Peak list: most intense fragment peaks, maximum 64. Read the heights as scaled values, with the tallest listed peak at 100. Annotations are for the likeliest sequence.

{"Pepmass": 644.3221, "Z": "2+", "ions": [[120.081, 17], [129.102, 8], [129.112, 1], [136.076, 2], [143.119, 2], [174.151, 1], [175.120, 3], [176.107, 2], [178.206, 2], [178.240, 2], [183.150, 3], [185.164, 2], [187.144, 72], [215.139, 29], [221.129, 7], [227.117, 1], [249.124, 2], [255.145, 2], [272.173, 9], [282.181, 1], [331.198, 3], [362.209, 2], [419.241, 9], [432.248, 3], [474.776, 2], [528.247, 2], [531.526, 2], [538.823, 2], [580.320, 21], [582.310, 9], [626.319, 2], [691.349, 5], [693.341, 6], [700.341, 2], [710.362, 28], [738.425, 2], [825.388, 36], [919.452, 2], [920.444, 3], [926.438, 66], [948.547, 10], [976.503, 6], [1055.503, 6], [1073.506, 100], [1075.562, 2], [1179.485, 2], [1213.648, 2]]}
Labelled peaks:
- 175.120: y1+
- 272.173: y2+
- 419.241: y3+
- 582.310: y4+
- 710.362: y5+
- 825.388: y6+
- 926.438: y7+
- 1073.506: y8+
- 215.139: b2+
- 362.209: b3+
- 255.145: y2-NH3+
- 693.341: y5-NH3+
- 1055.503: y8-H2O+
- 528.247: y8-H2O++
- 187.144: a2+
- 221.129: int. FT-CO
- 249.124: int. FT
- 120.081: imm F
- 136.076: imm Y
Top hit: TLFTDQYFPR
ID confidence: confident
Not ruled out: none close
PTMs: none | Formula: C61H86N14O17 | Calculated monoisotopic mass: 1286.6295 Da | Explained intensity: 81% | Cleavages seen: 8 of 9 | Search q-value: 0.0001 | Species: Trichoplusia ni | Neutral mass: 1286.630 Da

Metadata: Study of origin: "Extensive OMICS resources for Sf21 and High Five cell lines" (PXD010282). Species in the dataset: Spodoptera frugiperda and Trichoplusia ni. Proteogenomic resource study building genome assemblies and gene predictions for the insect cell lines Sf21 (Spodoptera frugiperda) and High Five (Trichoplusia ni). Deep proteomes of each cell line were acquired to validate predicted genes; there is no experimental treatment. Protein cleavage by trypsin. Multiply charged fragments may be listed at their singly charged m/z, since the data were charge-deconvoluted.